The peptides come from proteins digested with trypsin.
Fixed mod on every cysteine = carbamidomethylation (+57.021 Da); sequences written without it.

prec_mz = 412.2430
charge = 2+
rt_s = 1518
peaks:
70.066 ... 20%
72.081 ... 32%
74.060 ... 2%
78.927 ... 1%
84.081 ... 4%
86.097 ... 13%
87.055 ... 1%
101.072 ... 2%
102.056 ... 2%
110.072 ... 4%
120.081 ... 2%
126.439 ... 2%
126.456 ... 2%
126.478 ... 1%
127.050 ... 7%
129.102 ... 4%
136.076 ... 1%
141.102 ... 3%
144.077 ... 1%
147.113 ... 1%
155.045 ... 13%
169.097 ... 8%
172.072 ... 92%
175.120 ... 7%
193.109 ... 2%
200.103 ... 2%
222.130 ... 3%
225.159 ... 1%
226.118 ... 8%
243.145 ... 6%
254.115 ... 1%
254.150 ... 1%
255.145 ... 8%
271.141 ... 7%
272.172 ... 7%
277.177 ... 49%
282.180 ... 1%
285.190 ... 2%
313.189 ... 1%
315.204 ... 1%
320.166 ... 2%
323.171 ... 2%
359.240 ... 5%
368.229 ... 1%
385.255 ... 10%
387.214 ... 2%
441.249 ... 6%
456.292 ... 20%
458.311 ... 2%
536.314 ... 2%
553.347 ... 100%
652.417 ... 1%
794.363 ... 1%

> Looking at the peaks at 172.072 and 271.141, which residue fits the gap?
Delta = 99.069; match: valine (V) (residue mass 99.068).

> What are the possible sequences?
  GNVPALPR, 99%

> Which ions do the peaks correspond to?
175.120 (y1) | 272.172 (y2) | 385.255 (y3) | 456.292 (y4) | 553.347 (y5) | 277.177 (y5++) | 652.417 (y6) | 172.072 (b2) | 271.141 (b3) | 255.145 (y2-NH3) | 368.229 (y3-NH3) | 536.314 (y5-NH3) | 155.045 (b2-NH3) | 254.115 (b3-NH3) | 144.077 (a2) | 243.145 (a3) | 141.102 (int PA-CO) | 169.097 (int PA) | 282.180 (int PAL) | 70.066 (imm(P)) | 72.081 (imm(V)) | 86.097 (imm(L/I)) | 87.055 (imm(N))

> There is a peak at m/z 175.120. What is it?
m/z 175.120 is identified as y1, representing the last residue (R), charge 1+.

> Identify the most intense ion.
m/z 553.347, ion y5, the last 5 residues (PALPR), charge 1+.

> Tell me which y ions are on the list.
y1, y2, y3, y4, y5 and y6.